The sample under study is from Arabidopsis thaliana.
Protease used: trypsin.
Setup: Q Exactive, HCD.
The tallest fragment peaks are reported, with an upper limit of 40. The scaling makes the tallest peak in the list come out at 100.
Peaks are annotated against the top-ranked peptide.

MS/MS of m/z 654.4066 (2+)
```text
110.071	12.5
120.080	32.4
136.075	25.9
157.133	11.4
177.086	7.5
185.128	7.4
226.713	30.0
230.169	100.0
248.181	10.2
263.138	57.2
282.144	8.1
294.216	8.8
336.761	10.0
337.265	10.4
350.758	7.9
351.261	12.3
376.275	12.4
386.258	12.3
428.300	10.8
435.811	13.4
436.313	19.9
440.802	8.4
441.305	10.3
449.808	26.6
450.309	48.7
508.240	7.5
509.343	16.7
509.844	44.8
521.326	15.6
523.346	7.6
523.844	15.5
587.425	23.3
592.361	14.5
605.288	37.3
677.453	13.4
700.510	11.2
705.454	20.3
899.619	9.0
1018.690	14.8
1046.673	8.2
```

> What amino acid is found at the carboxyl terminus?
Phenylalanine, written F.

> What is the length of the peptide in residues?
7 residues.

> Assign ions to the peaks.
263.138 → y2
587.425 → b1
700.510 → b2
449.808 → b4++
523.346 → b5++
440.802 → b4-H2O++
120.080 → immonium F
230.169 → cleaved tag

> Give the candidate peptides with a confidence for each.
(+229.16)-K(+229.16)LPTFPF
Confidence in the match: very high

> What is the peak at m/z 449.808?
Identity of m/z 449.808: b4++ - the first 4 residues (KLPT), charge 2+.

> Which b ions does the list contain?
b1, b2, b4 and b5.

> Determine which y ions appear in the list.
y2.

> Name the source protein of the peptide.
Serine carboxypeptidase-like 34 (SCPL34, Q0WPR4), residues 493 to 499 (not unique: other genes encoding it, 3).